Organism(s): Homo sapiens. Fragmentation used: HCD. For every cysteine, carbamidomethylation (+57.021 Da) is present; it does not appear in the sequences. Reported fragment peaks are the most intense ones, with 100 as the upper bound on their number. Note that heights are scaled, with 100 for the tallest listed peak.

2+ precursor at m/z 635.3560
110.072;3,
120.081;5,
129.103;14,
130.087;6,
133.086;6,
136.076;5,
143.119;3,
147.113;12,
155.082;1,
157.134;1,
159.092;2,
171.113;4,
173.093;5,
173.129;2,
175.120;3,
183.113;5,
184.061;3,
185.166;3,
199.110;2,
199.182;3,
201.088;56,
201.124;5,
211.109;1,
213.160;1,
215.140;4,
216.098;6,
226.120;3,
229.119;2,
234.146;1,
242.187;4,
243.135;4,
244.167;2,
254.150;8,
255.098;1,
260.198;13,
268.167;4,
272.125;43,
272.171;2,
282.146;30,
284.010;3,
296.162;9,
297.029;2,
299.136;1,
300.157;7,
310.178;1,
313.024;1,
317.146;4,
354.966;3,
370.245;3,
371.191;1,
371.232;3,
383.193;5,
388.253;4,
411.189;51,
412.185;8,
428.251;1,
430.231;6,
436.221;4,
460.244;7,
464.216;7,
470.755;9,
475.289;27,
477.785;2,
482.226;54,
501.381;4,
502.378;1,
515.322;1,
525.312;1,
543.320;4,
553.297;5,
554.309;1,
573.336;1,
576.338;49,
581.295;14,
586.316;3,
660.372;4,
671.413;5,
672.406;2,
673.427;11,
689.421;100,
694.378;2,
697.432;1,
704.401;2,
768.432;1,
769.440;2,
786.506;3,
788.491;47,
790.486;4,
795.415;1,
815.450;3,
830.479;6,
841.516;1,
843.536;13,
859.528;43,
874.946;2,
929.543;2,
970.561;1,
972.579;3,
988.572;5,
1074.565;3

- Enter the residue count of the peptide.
  It has 12 residues.

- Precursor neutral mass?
  The value is 1268.697 Da, the product of (m/z − 1.00728) and 2.

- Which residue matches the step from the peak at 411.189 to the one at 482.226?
  Subtraction gives 71.037, which matches the residue mass of alanine (A) (71.037).

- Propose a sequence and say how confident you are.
  [Gln->pyro-Glu]-QVAEAVLTSQLK, probability 99%

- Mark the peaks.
  y1 = 147.113, y2 = 260.198, y3 = 388.253, y4 = 475.289, y5 = 576.338, y6 = 689.421, y7 = 788.491, y8 = 859.528, y9 = 988.572, b2 = 211.109, b3 = 282.146, b4 = 411.189, b5 = 482.226, b6 = 581.295, b7 = 694.378, y1-H2O = 129.103, y1-NH3 = 130.087, y2-H2O = 242.187, y3-H2O = 370.245, y3-NH3 = 371.232, y6-H2O = 671.413, y8-H2O = 841.516, y9-H2O = 970.561, b5-H2O = 464.216, a2 = 183.113, a3 = 254.150, a4 = 383.193, a6 = 553.297, internal VA-CO = 143.119, internal VA = 171.113, internal AE-CO = 173.093, internal VL-CO = 185.166, internal AE = 201.088, internal VL = 213.160, internal LT = 215.140, internal SQ = 216.098, internal AEA = 272.125, internal TSQ-H2O = 299.136, internal VAE = 300.157, internal TSQ = 317.146, internal VAEA = 371.191, internal LTSQ = 430.231

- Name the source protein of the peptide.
  Histidine--tRNA ligase, mitochondrial (HARS2, P49590), residues 36 to 47.

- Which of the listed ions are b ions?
  b2, b3, b4, b5, b6 and b7.

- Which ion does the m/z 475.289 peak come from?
  Ion: y4. m/z: 475.289. Corresponds to the last 4 residues (SQLK), charge 1+.